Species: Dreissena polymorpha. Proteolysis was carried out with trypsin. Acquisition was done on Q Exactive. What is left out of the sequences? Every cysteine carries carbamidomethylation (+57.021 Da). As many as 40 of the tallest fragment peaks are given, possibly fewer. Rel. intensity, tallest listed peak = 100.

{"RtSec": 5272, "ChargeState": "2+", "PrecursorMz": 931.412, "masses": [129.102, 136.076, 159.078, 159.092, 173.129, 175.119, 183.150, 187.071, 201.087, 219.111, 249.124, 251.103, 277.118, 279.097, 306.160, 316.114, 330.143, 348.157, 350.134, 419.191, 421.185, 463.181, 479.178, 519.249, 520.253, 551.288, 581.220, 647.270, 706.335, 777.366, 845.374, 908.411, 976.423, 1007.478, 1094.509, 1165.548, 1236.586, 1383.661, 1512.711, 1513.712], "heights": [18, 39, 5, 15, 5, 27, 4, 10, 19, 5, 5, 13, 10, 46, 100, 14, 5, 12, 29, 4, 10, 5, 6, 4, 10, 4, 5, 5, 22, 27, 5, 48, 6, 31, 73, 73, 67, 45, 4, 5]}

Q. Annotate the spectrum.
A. 136.076 imm. Y; 159.078 int AS; 159.092 imm. W; 175.119 y1; 187.071 int DA; 201.087 int AE; 219.111 int FA; 249.124 int EF-CO; 251.103 a2; 277.118 int EF; 279.097 b2; 306.160 y2; 316.114 int DAE; 330.143 int AEF-H2O; 348.157 int AEF; 350.134 b3; 419.191 int AEFA; 421.185 y3; 463.181 int DAEF; 479.178 b4; 520.253 y4; 706.335 y5; 777.366 y6; 908.411 y7; 1007.478 y8; 1094.509 y9; 1165.548 y10; 1236.586 y11; 1383.661 y12; 1512.711 y13; 1513.712 y13 isotope

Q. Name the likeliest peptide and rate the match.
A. {"YDAEFAASVMAWVDMR": "90%"}

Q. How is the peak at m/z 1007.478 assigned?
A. The signal at m/z 1007.478 is annotated y8: the last 8 residues (VMAWVDMR), charge 1+.

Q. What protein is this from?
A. Transgelin (DPMN_050046, A0A9D4CG07), residues 22 to 37.

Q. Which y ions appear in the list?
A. y1, y2, y3, y4, y5, y6, y7, y8, y9, y10, y11, y12 and y13.

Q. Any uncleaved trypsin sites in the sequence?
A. None present.